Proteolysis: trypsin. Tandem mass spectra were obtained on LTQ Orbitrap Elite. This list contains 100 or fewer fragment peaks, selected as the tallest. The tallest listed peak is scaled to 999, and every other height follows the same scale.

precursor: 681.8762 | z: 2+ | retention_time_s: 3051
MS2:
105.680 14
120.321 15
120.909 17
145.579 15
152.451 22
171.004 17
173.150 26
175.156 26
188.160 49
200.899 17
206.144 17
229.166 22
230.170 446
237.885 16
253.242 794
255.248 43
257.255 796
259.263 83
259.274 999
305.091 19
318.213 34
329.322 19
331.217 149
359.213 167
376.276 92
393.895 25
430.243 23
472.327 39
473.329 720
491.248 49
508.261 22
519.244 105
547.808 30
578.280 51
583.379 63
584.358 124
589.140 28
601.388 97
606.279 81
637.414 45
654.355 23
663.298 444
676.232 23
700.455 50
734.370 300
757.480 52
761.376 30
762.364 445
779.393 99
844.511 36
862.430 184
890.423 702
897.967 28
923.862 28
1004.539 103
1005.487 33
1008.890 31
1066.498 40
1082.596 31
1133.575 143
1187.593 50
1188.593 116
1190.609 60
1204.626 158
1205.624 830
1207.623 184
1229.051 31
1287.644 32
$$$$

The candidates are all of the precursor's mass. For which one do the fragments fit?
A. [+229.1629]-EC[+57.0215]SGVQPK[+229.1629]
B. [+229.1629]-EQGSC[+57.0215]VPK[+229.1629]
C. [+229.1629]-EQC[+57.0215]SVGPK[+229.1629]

Select A ([+229.1629]-EC[+57.0215]SGVQPK[+229.1629]). Matched fragment ions of the b and y series: 13 for A, 5 for B and 5 for C.

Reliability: firm, 99%
Assignments:
m/z 376.276: y1
m/z 473.329: y2
m/z 601.388: y3
m/z 700.455: y4
m/z 757.480: y5
m/z 844.511: y6
m/z 1004.539: y7
m/z 359.213: b1
m/z 519.244: b2
m/z 606.279: b3
m/z 663.298: b4
m/z 762.364: b5
m/z 890.423: b6
m/z 583.379: y3-H2O
m/z 584.358: y3-NH3
m/z 331.217: a1
m/z 491.248: a2
m/z 578.280: a3
m/z 734.370: a5
m/z 862.430: a6
m/z 305.091: internal C[+57.0215]SG
m/z 230.170: intact tag